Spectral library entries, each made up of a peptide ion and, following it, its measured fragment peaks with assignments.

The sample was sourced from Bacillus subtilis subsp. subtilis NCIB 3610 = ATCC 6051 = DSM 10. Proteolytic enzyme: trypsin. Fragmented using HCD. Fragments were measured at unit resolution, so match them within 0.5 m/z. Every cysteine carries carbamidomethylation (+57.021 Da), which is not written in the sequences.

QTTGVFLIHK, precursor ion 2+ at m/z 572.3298
201.20, 86; 202.18, 67; 209.12, 69;
212.20, 153; 213.12, 169; 214.10, 62;
218.23, 146; 226.17, 162; 227.11, 110;
230.17, 88; 231.00, 70; 240.20, 57;
242.11, 111; 244.15, 89; 245.16, 57;
251.16, 140; 258.07, 87; 266.08, 204 <y2-H2O>;
269.23, 67; 278.10, 84; 284.17, 556 <y2>;
285.09, 89; 287.06, 69; 295.14, 63;
296.15, 117; 298.08, 143; 299.04, 56;
301.24, 57; 304.15, 58; 313.07, 63 <b3-H2O>;
314.17, 73; 316.15, 62; 317.19, 60;
325.09, 62; 327.05, 94; 329.19, 124 <y5++>;
335.06, 60; 337.11, 145; 341.04, 68;
342.06, 67; 345.21, 133; 347.18, 140;
353.04, 172; 355.16, 163; 359.19, 374;
360.19, 60; 369.03, 64; 371.13, 235 <b4-NH3>;
395.25, 60; 397.19, 173 <y3>; 398.09, 56 <y3 isotope>;
407.35, 76; 414.16, 73; 424.43, 67;
425.36, 61; 426.17, 278; 431.10, 61;
434.12, 57; 441.25, 65; 442.13, 124;
443.12, 102; 444.18, 644; 457.21, 66;
458.01, 101; 459.23, 71; 469.08, 88 <b5-H2O>;
470.15, 165 <b5-NH3>; 471.19, 64 <b5-NH3 isotope>; 473.24, 139;
482.96, 75; 488.29, 60; 490.41, 75;
499.44, 140; 510.22, 149 <y4>; 511.19, 148;
518.04, 66; 526.42, 57; 529.20, 110;
536.21, 71; 541.46, 60; 542.96, 60;
544.14, 101; 545.65, 106; 554.45, 1000;
563.23, 338 <p-H2O++>; 563.95, 334; 616.17, 108 <b6-H2O>;
655.21, 59; 657.26, 469 <y5>; 658.32, 134 <y5 isotope>;
692.16, 81; 714.39, 59; 729.29, 114 <b7-H2O>;
730.25, 83; 763.53, 60; 813.39, 136 <y7>;
814.31, 70 <y7 isotope>; 842.34, 168 <b8-H2O>; 914.41, 226 <y8>;
915.55, 105 <y8 isotope>
Estimated probability: 99%

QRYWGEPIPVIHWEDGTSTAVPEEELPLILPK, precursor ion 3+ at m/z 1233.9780
211.11, 245; 212.07, 53; 226.19, 152 <y2-H2O>;
227.15, 140; 244.20, 1000 <y2>; 245.20, 219;
268.14, 57; 285.17, 77 <b2>; 296.11, 50;
324.24, 339; 325.22, 82; 356.11, 147;
357.18, 358 <y3>; 358.20, 116 <y3 isotope>; 409.35, 64;
437.22, 143; 448.19, 52 <b3>; 470.21, 76 <y4>;
485.16, 252; 486.10, 139; 487.13, 49;
550.30, 48; 564.39, 71; 568.07, 50;
570.28, 68; 598.18, 240; 599.21, 133;
600.36, 59; 614.09, 81 <b10++>; 634.24, 57 <b4>;
680.36, 239 <y6>; 681.37, 156; 682.32, 63;
695.26, 49; 725.36, 53; 739.37, 184;
740.32, 92; 770.10, 48; 793.46, 58 <y7>;
803.17, 66; 808.30, 127; 809.27, 76;
810.33, 56; 818.26, 55; 820.18, 143 <b6>;
821.20, 122; 822.33, 59; 833.00, 51;
878.30, 61; 896.57, 64; 897.60, 138 <y17++>;
921.36, 83; 922.48, 139 <y8>; 946.49, 88;
954.50, 256; 955.62, 108; 1002.47, 132 <a8>;
1003.53, 129; 1011.01, 51; 1013.65, 63;
1024.24, 47; 1025.16, 61; 1030.43, 285 <b8>;
1031.41, 304; 1032.42, 111; 1033.29, 52;
1033.90, 85; 1034.56, 111 <y9-NH3>; 1035.49, 150;
1046.04, 55; 1059.13, 66; 1068.32, 64;
1077.10, 72; 1080.69, 50; 1084.33, 62;
1096.93, 62; 1106.32, 55; 1109.74, 96;
1110.91, 81; 1118.41, 75; 1119.12, 78;
1127.81, 158; 1141.67, 65; 1145.41, 130;
1146.36, 57; 1149.16, 68; 1150.08, 52;
1153.72, 64; 1154.40, 140; 1155.14, 224;
1162.81, 219 <b20++>; 1163.53, 241 <y10-NH3>; 1164.29, 154;
1181.56, 98 <y21++>; 1182.57, 71; 1190.50, 76;
1191.47, 61; 1198.46, 72; 1199.06, 65;
1199.70, 99
Estimated probability: 99%

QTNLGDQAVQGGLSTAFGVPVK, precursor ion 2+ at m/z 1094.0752
212.14, 66 <b2-H2O>; 213.12, 69 <b2-NH3>; 216.15, 70;
216.98, 148; 228.12, 87 <y2-H2O>; 230.14, 191 <b2>;
244.02, 56; 246.16, 91 <y2>; 252.17, 61;
281.19, 58; 283.14, 110; 299.11, 56;
303.19, 112; 304.20, 57; 309.19, 118;
315.13, 71; 316.25, 88 <a3>; 325.21, 73 <y3-H2O>;
326.17, 162 <b3-H2O or y3-NH3>; 327.11, 250 <b3-NH3>; 327.93, 81;
341.01, 59; 343.23, 1000 <y3>; 344.23, 289;
369.18, 75; 370.52, 64; 372.17, 71;
387.19, 65; 394.00, 61; 395.22, 66;
411.16, 81; 412.17, 159; 413.17, 73;
416.09, 77; 429.08, 73; 440.25, 212 <b4-NH3>;
442.14, 98; 443.08, 81; 457.19, 136 <b4>;
468.20, 62; 469.27, 62; 476.34, 70;
480.09, 63; 485.05, 63; 485.98, 67;
487.04, 83; 488.37, 79; 496.46, 140;
497.22, 117; 498.27, 97; 499.28, 185 <y5>;
500.32, 91; 512.01, 133; 523.91, 74;
542.39, 58; 567.17, 85; 580.09, 59;
584.81, 59; 595.10, 57; 602.14, 74;
611.28, 86 <b6-H2O>; 612.31, 124 <b6-NH3>; 629.21, 86 <b6>;
630.11, 66; 646.22, 119; 647.21, 71;
654.53, 61; 692.17, 64; 696.37, 64;
698.21, 56; 715.84, 56; 718.35, 58;
723.04, 90; 740.14, 80; 741.18, 73;
772.16, 55; 793.09, 60; 794.76, 140;
801.87, 89; 810.24, 60; 811.19, 186;
812.14, 143; 818.42, 103 <y8>; 850.22, 135;
882.40, 71; 891.75, 70; 901.18, 70;
904.43, 74; 906.41, 63; 910.40, 69 <b9-NH3>;
918.27, 77; 927.37, 65 <b9>; 960.26, 81;
1075.47, 80 <y11>; 1076.46, 80; 1077.44, 68;
1085.74, 199; 1119.65, 89; 1132.66, 225 <y12>;
1133.76, 312
Estimated probability: 99%

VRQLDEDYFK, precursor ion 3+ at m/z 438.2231
201.09, 60; 214.14, 49; 215.12, 232;
216.99, 73; 225.17, 66; 226.82, 309;
228.05, 50; 229.26, 88 <y3++>; 231.08, 105;
234.07, 197; 235.30, 489; 239.15, 376;
240.18, 63; 243.18, 113; 245.04, 186;
251.09, 108; 256.15, 313 <b2>; 257.14, 56;
259.12, 78; 275.22, 57; 276.13, 94;
279.12, 86; 283.14, 141; 284.10, 69;
292.20, 56; 294.17, 499 <y2>; 295.20, 95;
306.86, 81 <b5++>; 310.25, 69; 311.18, 61;
312.14, 95; 313.20, 122; 323.20, 51;
325.20, 89; 330.40, 63; 333.18, 68;
339.16, 110; 340.08, 64; 344.17, 63;
353.19, 108; 356.19, 157 <a3>; 357.19, 78;
360.08, 168; 361.17, 57; 367.17, 90;
369.02, 52; 370.19, 89; 372.62, 77;
381.29, 63; 384.17, 790 <b3>; 385.21, 224 <b3 isotope>;
388.22, 73; 390.93, 61; 408.21, 102;
410.22, 79; 411.21, 77; 420.31, 257;
426.24, 54; 432.45, 68; 452.23, 54;
457.11, 308 <y3>; 458.13, 63 <y3 isotope>; 460.45, 89;
469.15, 149; 470.25, 58; 480.30, 59;
485.37, 61; 488.25, 50; 496.13, 70;
497.22, 261 <b4>; 498.25, 122; 499.30, 53;
513.19, 206; 514.21, 74; 517.13, 58;
523.12, 51; 533.22, 193; 540.26, 55;
572.19, 279 <y4>; 573.20, 81 <y4 isotope>; 595.27, 68;
598.26, 62; 599.14, 70; 607.44, 142 <y9++>;
612.23, 314 <b5>; 613.21, 128 <b5 isotope>; 617.24, 54;
626.22, 49; 644.21, 158; 662.27, 1000;
683.20, 197; 684.19, 74; 701.18, 241 <y5>;
702.31, 84 <y5 isotope>; 741.36, 53 <b6>; 757.33, 61;
775.22, 57; 816.19, 180 <y6>; 817.22, 74 <y6 isotope>;
856.37, 69 <b7>
Estimated probability: 99%

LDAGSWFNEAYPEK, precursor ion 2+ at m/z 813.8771
201.22, 97 <a2>; 212.69, 38; 215.23, 37;
216.11, 34; 217.13, 30; 227.18, 139;
228.10, 48; 229.10, 373 <b2>; 230.10, 27;
233.08, 28; 234.14, 25; 240.25, 39;
244.06, 107; 246.19, 72; 256.17, 41;
258.17, 77 <y2-H2O>; 259.22, 34; 261.02, 28;
262.04, 49; 272.03, 25; 274.18, 44;
276.05, 98 <y2>; 278.14, 28; 286.14, 35;
297.15, 28; 300.16, 75 <b3>; 303.21, 24;
306.17, 31; 311.22, 40; 312.18, 34;
313.22, 104; 314.22, 44; 315.07, 65;
315.93, 44; 329.11, 25; 331.19, 69;
339.10, 34 <b4-H2O>; 341.01, 27; 355.14, 79 <y3-H2O>;
356.14, 28; 357.18, 58 <b4>; 369.08, 25;
370.15, 46; 373.23, 1000 <y3>; 374.23, 104 <y3 isotope>;
375.24, 29; 384.08, 36; 390.11, 32;
391.17, 40; 398.20, 33; 399.24, 41;
402.16, 29; 408.02, 31; 415.20, 28;
416.15, 30 <a5>; 426.16, 52 <b5-H2O>; 441.25, 35;
444.18, 49 <b5>; 462.10, 70; 463.10, 27;
470.04, 25; 471.16, 43; 484.27, 30;
499.19, 45; 500.18, 30; 510.22, 34;
512.15, 33; 517.11, 34; 518.16, 40;
536.23, 243 <y4>; 537.23, 31 <y4 isotope>; 539.23, 25;
555.03, 26; 567.09, 30; 570.27, 30;
584.12, 25; 585.11, 33; 602.04, 31;
607.16, 122 <y5>; 608.25, 36 <y5 isotope>; 612.22, 44 <b6-H2O>;
625.07, 38; 636.30, 26; 646.19, 30;
690.50, 28; 717.07, 29; 718.21, 28;
736.24, 59 <y6>; 796.04, 28; 804.59, 32;
805.54, 41; 811.27, 26; 850.25, 118 <y7>;
851.23, 68 <y7 isotope>; 997.44, 252 <y8>; 998.46, 88 <y8 isotope>;
1088.57, 25; 1109.48, 29; 1183.53, 117 <y9>;
1184.52, 71 <y9 isotope>
Estimated probability: 99%